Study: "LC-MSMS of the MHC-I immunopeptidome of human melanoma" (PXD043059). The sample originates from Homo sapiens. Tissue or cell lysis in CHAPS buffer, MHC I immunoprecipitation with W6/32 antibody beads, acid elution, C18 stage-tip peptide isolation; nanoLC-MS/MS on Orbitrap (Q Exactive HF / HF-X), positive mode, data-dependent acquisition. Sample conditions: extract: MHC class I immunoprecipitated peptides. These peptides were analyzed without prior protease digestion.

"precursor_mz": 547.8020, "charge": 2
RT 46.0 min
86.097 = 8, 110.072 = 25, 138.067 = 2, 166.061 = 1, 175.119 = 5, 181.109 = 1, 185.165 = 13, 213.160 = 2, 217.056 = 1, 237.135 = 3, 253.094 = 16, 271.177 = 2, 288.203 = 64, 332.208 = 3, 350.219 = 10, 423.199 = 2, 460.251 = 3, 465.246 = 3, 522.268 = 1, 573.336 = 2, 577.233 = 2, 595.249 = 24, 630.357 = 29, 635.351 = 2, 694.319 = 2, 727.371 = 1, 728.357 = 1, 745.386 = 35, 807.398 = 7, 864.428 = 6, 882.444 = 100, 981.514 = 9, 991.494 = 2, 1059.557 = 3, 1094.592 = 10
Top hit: LVHDGLGDLR - 99%
Modified residues: none
Precursor mass error: +1.3 ppm
Share of listed intensity explained: 90%
Bonds covered: 8 of 9
Residues whose order the peaks leave open: G7-D8
Fragment assignments:
86.097 = 8 (Imm-L/I), 110.072 = 25 (Imm-H), 138.067 = 2 (n/a), 166.061 = 1 (n/a), 175.119 = 5 (y1), 181.109 = 1 (n/a), 185.165 = 13 (a2), 213.160 = 2 (b2), 217.056 = 1 (n/a), 237.135 = 3 (int VH), 253.094 = 16 (int HD), 271.177 = 2 (y2-NH3), 288.203 = 64 (y2), 332.208 = 3 (b3-H2O), 350.219 = 10 (b3), 423.199 = 2 (int HDGL), 460.251 = 3 (y4), 465.246 = 3 (b4), 522.268 = 1 (b5), 573.336 = 2 (y5), 577.233 = 2 (n/a), 595.249 = 24 (n/a), 630.357 = 29 (y6), 635.351 = 2 (b6), 694.319 = 2 (n/a), 727.371 = 1 (y7-H2O), 728.357 = 1 (y7-NH3), 745.386 = 35 (y7), 807.398 = 7 (b8), 864.428 = 6 (y8-H2O), 882.444 = 100 (y8), 981.514 = 9 (y9), 991.494 = 2 (n/a), 1059.557 = 3 (n/a), 1094.592 = 10 (precursor)